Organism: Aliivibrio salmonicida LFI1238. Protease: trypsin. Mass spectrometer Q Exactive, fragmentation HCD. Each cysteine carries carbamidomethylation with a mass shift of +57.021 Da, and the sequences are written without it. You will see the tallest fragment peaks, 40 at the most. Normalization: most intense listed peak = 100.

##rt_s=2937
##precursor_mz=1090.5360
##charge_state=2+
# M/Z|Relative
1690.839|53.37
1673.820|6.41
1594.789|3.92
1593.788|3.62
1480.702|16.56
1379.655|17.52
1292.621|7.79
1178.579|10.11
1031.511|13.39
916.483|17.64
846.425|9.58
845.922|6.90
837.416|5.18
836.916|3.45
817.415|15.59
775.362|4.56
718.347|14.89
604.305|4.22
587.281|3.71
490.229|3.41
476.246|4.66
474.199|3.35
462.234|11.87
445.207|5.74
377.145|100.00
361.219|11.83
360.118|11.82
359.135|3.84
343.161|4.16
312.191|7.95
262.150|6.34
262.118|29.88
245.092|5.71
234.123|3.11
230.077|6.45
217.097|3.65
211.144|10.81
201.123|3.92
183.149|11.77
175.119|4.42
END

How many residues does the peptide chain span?
19 residues long.

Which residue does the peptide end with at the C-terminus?
Arginine (R).

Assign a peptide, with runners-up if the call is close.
{"FNDIPLTSNFDVVNQDVSR": "confident"}

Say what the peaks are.
175.119 y1 | 183.149 internal IP-CO | 211.144 internal IP | 230.077 internal ND | 234.123 a2 | 245.092 b2-NH3 | 262.118 b2 | 262.150 y2 | 312.191 internal PLT | 343.161 internal NDI | 359.135 b3-H2O | 360.118 b3-NH3 | 361.219 y3 | 377.145 b3 | 462.234 a4 | 476.246 y4 | 490.229 b4 | 587.281 b5 | 604.305 y5 | 718.347 y6 | 817.415 y7 | 836.916 y15-H2O++ | 837.416 y15-NH3++ | 845.922 y15++ | 846.425 y15++ 13C | 916.483 y8 | 1031.511 y9 | 1178.579 y10 | 1292.621 y11 | 1379.655 y12 | 1480.702 y13 | 1593.788 y14 | 1594.789 y14 13C | 1673.820 y15-NH3 | 1690.839 y15

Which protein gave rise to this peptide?
Membrane associated secretion system protein (tadG, B6ER02), residues 280 to 298.

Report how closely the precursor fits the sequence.
Error in ppm: +1.3 (calculated m/z 1090.5346).

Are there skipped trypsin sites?
Missed cleavages: none.